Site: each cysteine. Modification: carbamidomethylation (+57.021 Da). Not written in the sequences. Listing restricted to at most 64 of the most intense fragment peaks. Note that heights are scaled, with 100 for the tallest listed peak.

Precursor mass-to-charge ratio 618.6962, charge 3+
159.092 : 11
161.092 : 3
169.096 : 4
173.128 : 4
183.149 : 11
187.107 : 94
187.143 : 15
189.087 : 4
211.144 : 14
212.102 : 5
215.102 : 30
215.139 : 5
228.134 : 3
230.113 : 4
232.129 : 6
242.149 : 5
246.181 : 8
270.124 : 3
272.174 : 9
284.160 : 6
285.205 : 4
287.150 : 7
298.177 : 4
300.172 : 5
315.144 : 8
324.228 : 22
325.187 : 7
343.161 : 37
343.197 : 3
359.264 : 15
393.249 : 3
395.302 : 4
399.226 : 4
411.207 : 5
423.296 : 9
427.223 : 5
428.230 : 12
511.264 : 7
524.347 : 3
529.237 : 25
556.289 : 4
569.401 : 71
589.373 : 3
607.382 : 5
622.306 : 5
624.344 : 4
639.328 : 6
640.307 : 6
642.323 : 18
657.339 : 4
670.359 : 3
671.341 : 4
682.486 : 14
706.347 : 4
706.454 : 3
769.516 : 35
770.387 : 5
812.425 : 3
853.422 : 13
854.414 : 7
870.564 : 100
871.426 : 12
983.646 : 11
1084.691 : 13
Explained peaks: 246.181 (y2); 359.264 (y3); 569.401 (y5); 285.205 (y5++); 682.486 (y6); 769.516 (y7); 870.564 (y8); 983.646 (y9); 1084.691 (y10); 215.102 (b2); 343.161 (b3); 529.237 (b4); 642.323 (b5); 770.387 (b6); 871.426 (b7); 853.422 (b7-H2O); 187.107 (a2); 161.092 (TS-CO internal); 183.149 (LP-CO internal); 187.143 (TI-CO internal); 189.087 (TS internal); 211.144 (LP internal); 212.102 (QT-H2O internal); 215.139 (TI internal); 228.134 (VQ internal); 230.113 (QT internal); 242.149 (LQ internal); 272.174 (WL-CO internal); 287.150 (QW-CO internal); 298.177 (SLP internal); 300.172 (WL internal); 315.144 (QW internal); 324.228 (LPI internal); 325.187 (LQT-H2O internal); 343.197 (LQT internal); 399.226 (TSLP internal); 423.296 (PILV internal); 428.230 (QWL internal); 556.289 (QWLQ internal); 159.092 (imm. W)
First choice: DVQWLQTITSLPILVK (99%)
Formula: C87H144N20O24 | Precursor error: +0.3 ppm | Matched intensity: 86% | Backbone bonds with an ion: 12 of 15 | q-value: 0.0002 | Stretches of unproven order: D1-V2, P12-I13, V15-K16

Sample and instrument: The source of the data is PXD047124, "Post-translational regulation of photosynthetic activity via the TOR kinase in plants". Species: Nicotiana benthamiana. Cleavage enzyme: trypsin. How were the spectra acquired? On Q Exactive, using HCD.